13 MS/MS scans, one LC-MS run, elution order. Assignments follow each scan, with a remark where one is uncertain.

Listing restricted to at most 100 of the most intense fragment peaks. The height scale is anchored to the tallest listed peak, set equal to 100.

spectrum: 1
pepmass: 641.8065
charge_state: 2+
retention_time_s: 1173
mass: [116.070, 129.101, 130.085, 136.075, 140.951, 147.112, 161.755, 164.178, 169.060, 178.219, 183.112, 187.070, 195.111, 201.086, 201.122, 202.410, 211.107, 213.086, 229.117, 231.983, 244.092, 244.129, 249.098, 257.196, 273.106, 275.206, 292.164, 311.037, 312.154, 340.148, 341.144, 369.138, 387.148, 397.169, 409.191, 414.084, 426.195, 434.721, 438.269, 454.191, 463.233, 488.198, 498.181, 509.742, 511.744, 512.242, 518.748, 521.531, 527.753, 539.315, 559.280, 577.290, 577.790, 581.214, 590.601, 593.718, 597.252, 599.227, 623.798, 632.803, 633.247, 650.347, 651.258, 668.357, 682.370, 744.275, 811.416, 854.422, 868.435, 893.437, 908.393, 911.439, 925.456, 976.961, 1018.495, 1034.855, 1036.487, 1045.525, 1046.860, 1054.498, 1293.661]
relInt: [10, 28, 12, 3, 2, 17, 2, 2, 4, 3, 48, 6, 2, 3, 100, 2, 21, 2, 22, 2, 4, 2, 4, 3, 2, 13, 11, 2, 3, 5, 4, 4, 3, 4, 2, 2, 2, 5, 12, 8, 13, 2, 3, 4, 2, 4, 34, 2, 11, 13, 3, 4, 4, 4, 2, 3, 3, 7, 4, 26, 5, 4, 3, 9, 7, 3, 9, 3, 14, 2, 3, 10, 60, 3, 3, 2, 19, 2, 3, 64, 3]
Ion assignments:
- 147.11: y1
- 275.21: y2
- 438.27: y3
- 539.32: y4
- 668.36: y5
- 811.42: y6
- 868.44: y7
- 434.72: y7^2+
- 925.46: y8
- 463.23: y8^2+
- 1054.50: y9
- 527.75: y9^2+
- 577.29: y10^2+
- 229.12: b2
- 129.10: y1-H2O
- 130.09: y1-NH3
- 257.20: y2-H2O
- 650.35: y5-H2O
- 1036.49: y9-H2O
- 518.75: y9-H2O^2+
- 211.11: b2-H2O
- 340.15: b3-H2O
- 397.17: b4-H2O
- 454.19: b5-H2O
- 597.25: b6-H2O
- 201.12: a2
- 632.80: precursor-H2O^2+
- 169.06: int(EG-H2O)
- 187.07: int(EG)
- 201.09: int(GE(me))
- 244.09: int(EGG)
- 273.11: int(E(me)E)
- 292.16: int(YK)
- 387.15: int(EGGE(me))
- 136.08: imm(Y)
- 577.79: y10^2+ M+1
Peptide matches:
1. EVEGGE(me)ETYKK - highly likely, 90%
Elemental formula: C55H87N13O22 | Monoisotopic mass: 1281.6089 Da

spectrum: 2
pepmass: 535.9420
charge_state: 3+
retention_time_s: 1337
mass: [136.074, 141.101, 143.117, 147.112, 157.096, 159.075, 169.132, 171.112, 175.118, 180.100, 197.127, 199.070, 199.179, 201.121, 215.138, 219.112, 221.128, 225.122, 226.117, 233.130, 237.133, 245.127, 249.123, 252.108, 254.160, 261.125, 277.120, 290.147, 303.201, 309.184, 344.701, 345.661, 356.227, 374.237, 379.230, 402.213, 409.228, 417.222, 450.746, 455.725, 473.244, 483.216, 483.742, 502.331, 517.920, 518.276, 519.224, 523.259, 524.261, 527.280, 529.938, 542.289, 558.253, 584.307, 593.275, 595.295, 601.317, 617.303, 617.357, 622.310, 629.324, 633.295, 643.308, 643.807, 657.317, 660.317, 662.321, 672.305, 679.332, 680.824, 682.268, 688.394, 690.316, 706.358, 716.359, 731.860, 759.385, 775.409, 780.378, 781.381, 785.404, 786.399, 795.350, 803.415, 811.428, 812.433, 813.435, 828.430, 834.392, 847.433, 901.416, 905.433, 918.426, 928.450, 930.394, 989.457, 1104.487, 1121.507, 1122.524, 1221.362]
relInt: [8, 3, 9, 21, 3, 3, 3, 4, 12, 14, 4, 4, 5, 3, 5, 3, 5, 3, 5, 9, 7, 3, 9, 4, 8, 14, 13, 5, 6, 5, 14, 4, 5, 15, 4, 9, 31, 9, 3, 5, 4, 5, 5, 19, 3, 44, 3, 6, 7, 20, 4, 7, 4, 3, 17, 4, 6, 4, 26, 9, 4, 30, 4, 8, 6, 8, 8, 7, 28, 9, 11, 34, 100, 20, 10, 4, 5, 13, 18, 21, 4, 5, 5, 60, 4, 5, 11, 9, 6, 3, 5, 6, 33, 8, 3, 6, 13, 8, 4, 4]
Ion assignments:
- 147.11: y1
- 303.20: y3
- 374.24: y4
- 502.33: y5
- 617.36: y6
- 309.18: y6^2+
- 688.39: y7
- 344.70: y7^2+
- 402.21: y8^2+
- 254.16: b2
- 417.22: b3
- 633.30: b5
- 690.32: b6
- 345.66: b6^2+
- 918.43: b8
- 989.46: b9
- 1104.49: b10
- 680.82: b13^2+
- 356.23: y4-H2O
- 786.40: y8-NH3
- 716.36: y14-H2O^2+
- 237.13: b2-NH3
- 672.31: b6-H2O
- 643.31: b12-H2O^2+
- 662.32: a6
- 529.94: precursor-H2O^3+
- 803.42: precursor^2+
- 143.12: int(GL-CO)
- 157.10: int(GV)
- 171.11: int(GL)
- 136.07: imm(Y)
Peptide matches:
1. RPYTDGLN(deam)ADKAGVK - almost certain, 99%
Elemental formula: C69H112N20O24 | Monoisotopic mass: 1604.8158 Da

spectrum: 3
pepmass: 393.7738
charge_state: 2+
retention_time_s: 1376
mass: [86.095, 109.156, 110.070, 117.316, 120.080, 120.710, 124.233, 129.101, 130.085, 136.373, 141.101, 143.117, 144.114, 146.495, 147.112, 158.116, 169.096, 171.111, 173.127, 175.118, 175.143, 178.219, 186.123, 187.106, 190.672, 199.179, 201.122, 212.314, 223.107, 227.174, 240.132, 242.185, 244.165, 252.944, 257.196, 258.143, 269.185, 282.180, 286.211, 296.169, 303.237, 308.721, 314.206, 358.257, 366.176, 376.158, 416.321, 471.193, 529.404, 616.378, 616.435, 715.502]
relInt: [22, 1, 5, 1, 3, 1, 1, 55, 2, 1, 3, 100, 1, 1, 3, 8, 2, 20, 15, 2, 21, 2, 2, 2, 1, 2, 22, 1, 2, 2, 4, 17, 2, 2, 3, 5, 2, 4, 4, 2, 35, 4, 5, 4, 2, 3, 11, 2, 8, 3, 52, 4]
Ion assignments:
- 147.11: y1
- 303.24: y2
- 416.32: y3
- 529.40: y4
- 616.44: y5
- 308.72: y5^2+
- 715.50: y6
- 358.26: y6^2+
- 171.11: b2
- 258.14: b3
- 129.10: y1-H2O
- 130.09: y1-NH3
- 286.21: y2-NH3
- 240.13: b3-H2O
- 143.12: a2
- 169.10: int(VS-H2O)
- 173.13: int(SL-CO)
- 187.11: int(VS)
- 199.18: int(LI-CO)
- 201.12: int(SL)
- 227.17: int(LI)
- 314.21: int(SLI)
- 86.10: imm(L/I)
Peptide matches:
1. AVSLIK(me2)K - highly likely, 85%
Elemental formula: C37H71N9O9 | Monoisotopic mass: 785.5375 Da

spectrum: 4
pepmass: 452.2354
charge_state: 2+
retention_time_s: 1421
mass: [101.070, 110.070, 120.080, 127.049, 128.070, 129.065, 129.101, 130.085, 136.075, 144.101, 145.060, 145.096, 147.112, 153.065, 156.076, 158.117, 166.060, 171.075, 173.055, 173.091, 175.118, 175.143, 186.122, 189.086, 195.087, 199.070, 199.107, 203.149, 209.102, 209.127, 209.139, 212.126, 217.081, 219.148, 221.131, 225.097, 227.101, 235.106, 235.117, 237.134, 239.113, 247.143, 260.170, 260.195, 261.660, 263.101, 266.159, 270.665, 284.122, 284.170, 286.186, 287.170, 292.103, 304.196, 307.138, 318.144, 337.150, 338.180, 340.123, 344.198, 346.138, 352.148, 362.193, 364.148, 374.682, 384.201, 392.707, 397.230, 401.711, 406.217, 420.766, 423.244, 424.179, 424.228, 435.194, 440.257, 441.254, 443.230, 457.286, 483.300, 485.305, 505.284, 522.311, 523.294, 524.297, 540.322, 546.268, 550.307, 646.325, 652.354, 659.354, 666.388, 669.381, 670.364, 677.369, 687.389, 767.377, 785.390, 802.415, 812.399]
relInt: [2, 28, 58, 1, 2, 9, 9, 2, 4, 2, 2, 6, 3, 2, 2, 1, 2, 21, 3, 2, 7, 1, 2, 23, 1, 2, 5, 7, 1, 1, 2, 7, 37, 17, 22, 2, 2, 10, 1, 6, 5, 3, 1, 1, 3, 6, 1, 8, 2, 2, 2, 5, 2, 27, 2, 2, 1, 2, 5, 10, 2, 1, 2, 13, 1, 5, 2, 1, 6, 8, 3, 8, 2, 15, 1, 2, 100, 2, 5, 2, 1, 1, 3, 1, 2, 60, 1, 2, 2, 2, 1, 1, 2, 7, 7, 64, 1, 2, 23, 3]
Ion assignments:
- 203.15: y1
- 304.20: y2
- 441.25: y3
- 540.32: y4
- 270.67: y4^2+
- 687.39: y5
- 344.20: y5^2+
- 802.42: y6
- 401.71: y6^2+
- 217.08: b2
- 364.15: b3
- 186.12: y1-NH3
- 286.19: y2-H2O
- 287.17: y2-NH3
- 423.24: y3-H2O
- 424.23: y3-NH3
- 522.31: y4-H2O
- 523.29: y4-NH3
- 261.66: y4-H2O^2+
- 669.38: y5-H2O
- 670.36: y5-NH3
- 785.39: y6-NH3
- 392.71: y6-H2O^2+
- 199.07: b2-H2O
- 346.14: b3-H2O
- 189.09: a2
- 443.23: precursor-H2O^2+
- 209.14: int(VH-CO)
- 219.15: int(FV-CO)
- 235.11: int(DF-CO)
- 237.13: int(VH)
- 239.11: int(HT)
- 247.14: int(FV)
- 263.10: int(DF)
- 338.18: int(VHT)
- 384.20: int(FVH)
- 110.07: imm(H)
- 120.08: imm(F)
Peptide matches:
1. TDFVHTR(me2) - highly likely, 90%
Elemental formula: C40H62N12O12 | Monoisotopic mass: 902.4610 Da

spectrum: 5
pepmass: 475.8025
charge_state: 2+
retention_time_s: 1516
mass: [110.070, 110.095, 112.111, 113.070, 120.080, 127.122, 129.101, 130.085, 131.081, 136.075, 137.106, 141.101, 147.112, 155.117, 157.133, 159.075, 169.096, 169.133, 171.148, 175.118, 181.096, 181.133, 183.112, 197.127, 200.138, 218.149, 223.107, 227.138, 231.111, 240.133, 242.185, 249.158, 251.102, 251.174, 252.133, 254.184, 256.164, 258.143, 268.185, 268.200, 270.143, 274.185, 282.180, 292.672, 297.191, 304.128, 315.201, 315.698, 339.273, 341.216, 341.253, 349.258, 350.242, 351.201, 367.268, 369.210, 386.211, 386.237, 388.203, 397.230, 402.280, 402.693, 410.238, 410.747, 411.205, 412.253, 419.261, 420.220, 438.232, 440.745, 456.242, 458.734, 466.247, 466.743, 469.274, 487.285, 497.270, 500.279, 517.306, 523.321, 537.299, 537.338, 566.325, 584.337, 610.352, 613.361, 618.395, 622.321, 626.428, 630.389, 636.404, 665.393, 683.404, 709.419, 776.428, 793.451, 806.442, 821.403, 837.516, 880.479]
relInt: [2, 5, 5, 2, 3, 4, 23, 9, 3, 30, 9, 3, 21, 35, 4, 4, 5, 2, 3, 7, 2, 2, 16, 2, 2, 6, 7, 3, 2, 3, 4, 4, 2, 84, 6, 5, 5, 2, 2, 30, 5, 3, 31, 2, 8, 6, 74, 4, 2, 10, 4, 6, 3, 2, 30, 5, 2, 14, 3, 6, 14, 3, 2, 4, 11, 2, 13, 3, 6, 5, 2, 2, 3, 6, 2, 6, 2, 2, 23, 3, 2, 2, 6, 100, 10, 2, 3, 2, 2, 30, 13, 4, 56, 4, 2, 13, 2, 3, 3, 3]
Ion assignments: none
Peptide matches: unassigned

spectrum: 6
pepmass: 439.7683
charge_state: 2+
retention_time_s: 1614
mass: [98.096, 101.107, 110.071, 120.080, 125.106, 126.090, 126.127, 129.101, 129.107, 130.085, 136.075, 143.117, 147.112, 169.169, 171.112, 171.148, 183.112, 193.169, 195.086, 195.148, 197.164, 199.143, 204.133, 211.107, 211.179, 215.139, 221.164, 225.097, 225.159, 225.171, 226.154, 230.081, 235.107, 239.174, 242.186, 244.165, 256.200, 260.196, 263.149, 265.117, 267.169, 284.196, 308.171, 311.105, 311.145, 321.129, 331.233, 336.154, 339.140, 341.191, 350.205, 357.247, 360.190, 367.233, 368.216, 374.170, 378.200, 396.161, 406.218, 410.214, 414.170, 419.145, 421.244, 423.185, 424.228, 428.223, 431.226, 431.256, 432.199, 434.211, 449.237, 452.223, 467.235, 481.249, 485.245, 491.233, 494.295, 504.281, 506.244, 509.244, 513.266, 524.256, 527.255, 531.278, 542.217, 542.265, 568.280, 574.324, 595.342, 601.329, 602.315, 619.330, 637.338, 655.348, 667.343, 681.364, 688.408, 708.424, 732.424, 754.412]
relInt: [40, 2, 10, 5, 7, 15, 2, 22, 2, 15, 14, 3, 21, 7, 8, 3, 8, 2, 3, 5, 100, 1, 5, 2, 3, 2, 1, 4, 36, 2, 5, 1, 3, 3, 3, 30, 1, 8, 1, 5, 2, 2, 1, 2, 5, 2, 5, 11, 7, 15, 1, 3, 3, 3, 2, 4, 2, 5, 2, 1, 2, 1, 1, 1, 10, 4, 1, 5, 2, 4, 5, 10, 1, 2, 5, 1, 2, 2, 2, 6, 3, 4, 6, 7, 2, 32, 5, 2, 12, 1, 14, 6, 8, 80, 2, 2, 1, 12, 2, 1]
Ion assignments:
- 147.11: y1
- 260.20: y2
- 331.23: y3
- 494.30: y4
- 595.34: y5
- 708.42: y6
- 171.11: b1
- 284.20: b2
- 732.42: b6
- 129.10: y1-H2O
- 130.09: y1-NH3
- 242.19: y2-H2O
- 267.17: b2-NH3
- 367.23: b3-H2O
- 368.22: b3-NH3
- 531.28: b4-NH3
- 601.33: b5-H2O
- 602.32: b5-NH3
- 143.12: a1
- 256.20: a2
- 357.25: a3
- 431.26: precursor-NH3^2+
- 101.11: imm(K)
- 136.08: imm(Y)
Peptide matches:
1. (ac)-KLTYALK - highly likely, 90%
Elemental formula: C42H71N9O11 | Monoisotopic mass: 877.5273 Da

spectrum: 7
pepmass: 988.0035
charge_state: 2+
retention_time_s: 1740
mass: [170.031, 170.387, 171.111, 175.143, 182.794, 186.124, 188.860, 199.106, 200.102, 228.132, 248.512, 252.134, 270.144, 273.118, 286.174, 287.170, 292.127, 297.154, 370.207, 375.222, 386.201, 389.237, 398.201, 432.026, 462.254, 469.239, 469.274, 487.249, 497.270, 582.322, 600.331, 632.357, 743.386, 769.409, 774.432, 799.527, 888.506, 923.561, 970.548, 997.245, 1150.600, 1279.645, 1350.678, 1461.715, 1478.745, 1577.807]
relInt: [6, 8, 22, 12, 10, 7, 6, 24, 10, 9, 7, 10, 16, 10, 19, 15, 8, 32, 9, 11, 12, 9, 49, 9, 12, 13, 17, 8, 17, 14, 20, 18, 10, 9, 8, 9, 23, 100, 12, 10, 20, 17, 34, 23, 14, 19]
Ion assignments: none
Peptide matches: unidentified

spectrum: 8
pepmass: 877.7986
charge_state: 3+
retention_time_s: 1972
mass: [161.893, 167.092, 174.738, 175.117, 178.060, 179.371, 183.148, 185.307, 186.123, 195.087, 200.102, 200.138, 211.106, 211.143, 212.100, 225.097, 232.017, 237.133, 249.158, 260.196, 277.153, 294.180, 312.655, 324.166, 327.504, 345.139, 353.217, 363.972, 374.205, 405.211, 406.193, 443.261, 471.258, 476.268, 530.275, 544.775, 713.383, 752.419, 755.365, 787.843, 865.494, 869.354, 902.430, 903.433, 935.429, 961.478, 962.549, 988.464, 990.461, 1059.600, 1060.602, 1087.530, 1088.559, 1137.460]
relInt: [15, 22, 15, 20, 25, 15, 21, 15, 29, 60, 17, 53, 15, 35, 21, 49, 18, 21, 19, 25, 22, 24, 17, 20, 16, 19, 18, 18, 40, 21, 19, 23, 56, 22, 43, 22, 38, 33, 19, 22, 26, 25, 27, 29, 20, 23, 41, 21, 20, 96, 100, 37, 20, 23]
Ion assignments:
- 476.27: y4
- 752.42: y6
- 865.49: y7
- 962.55: y8
- 1059.60: y9
- 186.12: b2
- 988.46: b8
- 1087.53: b9
- 1060.60: y9 M+1
Peptide matches:
1. GKFFFHSHVIQQNPPLYIELSK via the M+2 peak - highly likely, 90%
Elemental formula: C126H185N31O31 | Monoisotopic mass: 2628.3853 Da

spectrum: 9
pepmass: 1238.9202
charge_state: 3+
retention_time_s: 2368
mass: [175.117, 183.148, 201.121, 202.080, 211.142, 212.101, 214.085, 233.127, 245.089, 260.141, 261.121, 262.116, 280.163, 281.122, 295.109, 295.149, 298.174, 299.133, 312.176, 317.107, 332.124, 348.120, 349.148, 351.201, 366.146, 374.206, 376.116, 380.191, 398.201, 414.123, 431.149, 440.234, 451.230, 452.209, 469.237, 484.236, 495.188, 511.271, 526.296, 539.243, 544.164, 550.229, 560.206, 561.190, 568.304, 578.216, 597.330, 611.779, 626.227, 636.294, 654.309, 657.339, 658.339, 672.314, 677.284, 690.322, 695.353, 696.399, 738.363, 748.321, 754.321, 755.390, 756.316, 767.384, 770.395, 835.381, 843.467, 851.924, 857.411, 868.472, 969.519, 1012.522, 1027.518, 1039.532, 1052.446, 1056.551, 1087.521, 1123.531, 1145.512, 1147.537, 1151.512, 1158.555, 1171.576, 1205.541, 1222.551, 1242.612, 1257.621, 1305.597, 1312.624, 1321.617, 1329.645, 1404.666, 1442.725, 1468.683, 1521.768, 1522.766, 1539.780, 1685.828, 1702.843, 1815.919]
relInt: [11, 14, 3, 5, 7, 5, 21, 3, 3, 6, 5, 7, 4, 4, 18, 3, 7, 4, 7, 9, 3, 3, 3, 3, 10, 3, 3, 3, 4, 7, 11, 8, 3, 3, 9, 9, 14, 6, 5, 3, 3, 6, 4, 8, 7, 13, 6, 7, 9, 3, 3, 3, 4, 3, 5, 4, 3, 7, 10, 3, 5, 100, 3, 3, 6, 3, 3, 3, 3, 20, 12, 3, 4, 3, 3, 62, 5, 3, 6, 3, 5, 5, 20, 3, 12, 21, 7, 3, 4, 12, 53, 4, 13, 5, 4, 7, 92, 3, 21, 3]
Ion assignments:
- 175.12: y1
- 312.18: y2
- 440.23: y3
- 511.27: y4
- 658.34: y5
- 755.39: y6
- 868.47: y7
- 969.52: y8
- 1056.55: y9
- 1171.58: y10
- 1242.61: y11
- 1329.65: y12
- 1442.73: y13
- 1539.78: y14
- 770.40: y14^2+
- 1702.84: y15
- 851.92: y15^2+
- 1815.92: y16
- 1123.53: y20^2+
- 295.11: b2
- 366.15: b3
- 495.19: b4
- 626.23: b5
- 754.32: b6
- 1052.45: b9
- 1151.51: b10
- 1222.55: b11
- 611.78: b11^2+
- 1321.62: b12
- 1468.68: b13
- 835.38: b15^2+
- 295.15: y2-NH3
- 738.36: y6-NH3
- 1039.53: y9-NH3
- 1312.62: y12-NH3
- 1521.77: y14-H2O
- 1522.77: y14-NH3
- 1685.83: y15-NH3
- 690.32: b6-CH4SO
- 1087.52: b10-CH4SO
- 1158.56: b11-CH4SO
- 1257.62: b12-CH4SO
- 183.15: int(PI-CO)
- 201.12: int(IS)
- 202.08: int(NS)
- 211.14: int(PI)
- 212.10: int(PN)
- 233.13: int(YP-CO)
- 260.14: int(MK)
- 261.12: int(YP)
- 262.12: int(FN)
- 280.16: int(PIS-H2O)
- 281.12: int(PNS-H2O)
- 298.17: int(PIS)
- 299.13: int(PNS)
- 317.11: int(SND)
- 332.12: int(AEM)
- 348.12: int(M(ox)AE)
- 349.15: int(FNS)
- 374.21: int(IYP)
- 398.20: int(PNSV)
- 431.15: int(NSND)
- 469.24: int(PNSVA)
- 484.24: int(PISAD)
- 568.30: int(PNSVAV)
Peptide matches:
1. FM(ox)AEMKPNSVAVFNSNDIYPISADSTLPFAQHR via the M+1 peak - almost certain, 98%
Elemental formula: C165H249N43O51S2 | Monoisotopic mass: 3712.7654 Da

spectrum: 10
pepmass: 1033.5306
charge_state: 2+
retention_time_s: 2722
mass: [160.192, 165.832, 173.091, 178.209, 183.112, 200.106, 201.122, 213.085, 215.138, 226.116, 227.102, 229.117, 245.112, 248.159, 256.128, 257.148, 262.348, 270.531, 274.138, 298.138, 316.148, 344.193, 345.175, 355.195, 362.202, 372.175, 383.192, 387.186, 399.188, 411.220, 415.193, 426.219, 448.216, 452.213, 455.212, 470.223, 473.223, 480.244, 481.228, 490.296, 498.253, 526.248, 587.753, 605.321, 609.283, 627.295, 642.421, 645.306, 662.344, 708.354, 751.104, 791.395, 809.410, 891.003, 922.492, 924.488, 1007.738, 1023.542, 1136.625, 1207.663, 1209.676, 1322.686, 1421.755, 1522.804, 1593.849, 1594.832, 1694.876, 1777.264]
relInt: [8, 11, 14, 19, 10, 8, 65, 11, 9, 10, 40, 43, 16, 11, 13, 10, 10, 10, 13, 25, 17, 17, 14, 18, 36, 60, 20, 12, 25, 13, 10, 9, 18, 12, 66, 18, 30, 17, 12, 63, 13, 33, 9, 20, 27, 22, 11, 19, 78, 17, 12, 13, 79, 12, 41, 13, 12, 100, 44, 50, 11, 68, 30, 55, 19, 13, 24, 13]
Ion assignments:
- 248.16: y2
- 362.20: y3
- 490.30: y4
- 605.32: y5
- 662.34: y6
- 809.41: y7
- 922.49: y8
- 1023.54: y9
- 1136.63: y10
- 1207.66: y11
- 1322.69: y12
- 1421.76: y13
- 1522.80: y14
- 1593.85: y15
- 1694.88: y16
- 229.12: b2
- 372.18: b3
- 473.22: b4
- 645.31: b6
- 344.19: y3-H2O
- 345.18: y3-NH3
- 791.40: y7-H2O
- 455.21: b4-H2O
- 526.25: b5-H2O
- 627.30: b6-H2O
- 201.12: a2
- 173.09: int(TA)
- 215.14: int(IT)
- 227.10: int(E(me)T-H2O)
- 245.11: int(E(me)T)
- 256.13: int(TAT-H2O)
- 257.15: int(LE(me))
- 274.14: int(TAT)
- 298.14: int(E(me)TA-H2O)
- 316.15: int(E(me)TA)
- 387.19: int(ATVD)
- 415.19: int(GDKN)
- 448.22: int(FGDK)
Peptide matches:
1. DLE(me)TATVDAITLFGDKNTK - highly likely, 90%
Elemental formula: C90H148N22O33 | Monoisotopic mass: 2065.0579 Da

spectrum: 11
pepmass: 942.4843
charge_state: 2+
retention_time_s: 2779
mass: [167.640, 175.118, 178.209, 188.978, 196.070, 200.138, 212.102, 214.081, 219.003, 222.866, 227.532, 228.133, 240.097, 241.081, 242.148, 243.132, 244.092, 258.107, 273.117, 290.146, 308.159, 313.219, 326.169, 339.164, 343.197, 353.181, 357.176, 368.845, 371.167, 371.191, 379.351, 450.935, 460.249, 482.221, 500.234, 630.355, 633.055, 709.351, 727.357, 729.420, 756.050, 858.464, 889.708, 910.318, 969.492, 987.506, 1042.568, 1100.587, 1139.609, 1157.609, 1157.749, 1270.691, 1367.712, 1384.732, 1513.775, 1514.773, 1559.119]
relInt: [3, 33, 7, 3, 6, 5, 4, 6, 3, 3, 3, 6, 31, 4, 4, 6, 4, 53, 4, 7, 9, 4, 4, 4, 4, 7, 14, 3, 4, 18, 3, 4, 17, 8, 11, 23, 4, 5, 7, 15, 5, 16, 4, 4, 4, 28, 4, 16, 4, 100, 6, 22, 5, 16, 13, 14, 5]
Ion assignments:
- 175.12: y1
- 290.15: y2
- 460.25: y4
- 630.36: y6
- 729.42: y7
- 858.46: y8
- 987.51: y9
- 1100.59: y10
- 1157.61: y11
- 1270.69: y12
- 1384.73: y13
- 1513.78: y14
- 258.11: b2
- 371.19: b3
- 500.23: b4
- 727.36: b6
- 273.12: y2-NH3
- 969.49: y9-H2O
- 1139.61: y11-H2O
- 1367.71: y13-NH3
- 240.10: b2-H2O
- 241.08: b2-NH3
- 353.18: b3-H2O
- 482.22: b4-H2O
- 709.35: b6-H2O
- 343.20: a3
- 200.14: int(NI-CO)
- 228.13: int(NI)
- 242.15: int(GIA)
- 243.13: int(IE)
- 244.09: int(EN)
- 339.16: int(NIE-H2O)
- 357.18: int(NIE)
- 1514.77: y14 M+1
Peptide matches:
1. (ac)-TNIENIGLEEVGIAVDR - more likely than not, 80%

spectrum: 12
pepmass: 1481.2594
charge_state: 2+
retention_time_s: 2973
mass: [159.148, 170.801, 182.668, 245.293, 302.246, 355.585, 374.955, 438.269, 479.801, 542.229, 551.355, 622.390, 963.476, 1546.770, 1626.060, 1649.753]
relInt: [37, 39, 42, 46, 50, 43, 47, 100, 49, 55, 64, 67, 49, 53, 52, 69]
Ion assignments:
- 542.23: y4
- 438.27: b5
- 551.36: b6
Peptide matches:
1. IAGPVIIAGSLLAAPILM(ox)ASQNWDDHDR via the M+1 peak - about even, 50%
2. IAGPVIIAGSLLAAPILMASQNW(ox)DDHDR via the M+1 peak - less likely, 5%
Too few site-determining ions to place the modification firmly.

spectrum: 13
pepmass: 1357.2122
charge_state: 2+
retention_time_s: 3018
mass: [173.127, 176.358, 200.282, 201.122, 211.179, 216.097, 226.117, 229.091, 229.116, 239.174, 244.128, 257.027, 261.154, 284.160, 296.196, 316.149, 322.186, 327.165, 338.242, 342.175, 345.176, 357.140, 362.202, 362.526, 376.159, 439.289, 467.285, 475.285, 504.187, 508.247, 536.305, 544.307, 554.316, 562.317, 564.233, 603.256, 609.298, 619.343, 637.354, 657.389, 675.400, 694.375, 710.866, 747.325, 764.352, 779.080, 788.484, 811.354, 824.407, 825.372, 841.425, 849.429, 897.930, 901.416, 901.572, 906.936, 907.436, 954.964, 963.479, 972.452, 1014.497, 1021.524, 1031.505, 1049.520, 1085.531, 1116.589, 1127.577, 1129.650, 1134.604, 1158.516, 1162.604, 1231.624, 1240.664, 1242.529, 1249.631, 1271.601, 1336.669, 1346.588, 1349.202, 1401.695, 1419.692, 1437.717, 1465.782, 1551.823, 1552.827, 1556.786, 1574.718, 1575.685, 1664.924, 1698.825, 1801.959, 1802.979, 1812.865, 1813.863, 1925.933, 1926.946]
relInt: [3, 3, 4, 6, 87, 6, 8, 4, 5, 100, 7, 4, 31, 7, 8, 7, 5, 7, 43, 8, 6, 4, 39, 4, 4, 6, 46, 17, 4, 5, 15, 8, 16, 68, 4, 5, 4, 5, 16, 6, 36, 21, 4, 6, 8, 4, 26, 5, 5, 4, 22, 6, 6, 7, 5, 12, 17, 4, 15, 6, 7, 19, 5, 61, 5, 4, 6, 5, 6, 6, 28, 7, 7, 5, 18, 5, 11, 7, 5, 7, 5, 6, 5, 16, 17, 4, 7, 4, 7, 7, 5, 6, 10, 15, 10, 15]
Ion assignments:
- 261.15: y2
- 362.20: y3
- 475.29: y4
- 562.32: y5
- 675.40: y6
- 788.48: y7
- 901.57: y8
- 1129.65: y10
- 1551.82: y14
- 1664.92: y15
- 1801.96: y16
- 239.17: b2
- 338.24: b3
- 467.29: b4
- 554.32: b5
- 841.43: b8
- 1049.52: b10
- 1162.60: b11
- 1249.63: b12
- 1336.67: b13
- 1437.72: b14
- 1698.83: b16
- 1812.87: b17
- 906.94: b17^2+
- 963.48: b18^2+
- 244.13: y2-NH3
- 345.18: y3-NH3
- 544.31: y5-H2O
- 657.39: y6-H2O
- 1021.52: y19-NH3^2+
- 536.31: b5-H2O
- 637.35: b6-H2O
- 694.38: b7-H2O
- 1031.51: b10-H2O
- 1231.62: b12-H2O
- 1419.69: b14-H2O
- 897.93: b17-H2O^2+
- 954.96: b18-NH3^2+
- 211.18: a2
- 439.29: a4
- 1134.60: a11
- 173.13: int(IS-CO)
- 201.12: int(IS)
- 216.10: int(TN)
- 229.09: int(NN)
- 229.12: int(VE)
- 316.15: int(VES)
- 322.19: int(AHI)
- 342.18: int(NNI)
- 376.16: int(FNN)
- 907.44: b17^2+ M+1
- 1552.83: y14 M+1
- 1813.86: b17 M+1
Peptide matches:
1. (+26)-VIVESTGEAHISSTFNNIIISLTNK - highly likely, 90%
Monoisotopic mass: 2712.4334 Da

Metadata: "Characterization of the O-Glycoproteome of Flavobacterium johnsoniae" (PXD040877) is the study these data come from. The sample was sourced from Flavobacterium johnsoniae UW101. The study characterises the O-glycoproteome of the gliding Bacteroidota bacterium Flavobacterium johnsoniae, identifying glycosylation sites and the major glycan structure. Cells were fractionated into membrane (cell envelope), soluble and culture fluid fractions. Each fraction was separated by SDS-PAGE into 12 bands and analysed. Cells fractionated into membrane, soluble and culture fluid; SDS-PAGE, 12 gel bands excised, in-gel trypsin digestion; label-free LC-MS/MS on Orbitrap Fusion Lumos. Sample conditions: strain: UW101; material: soluble fraction; extract: SDS-PAGE gel bands, trypsin digest. Enzymatic digestion was performed using trypsin. Instrument: Orbitrap Fusion Lumos.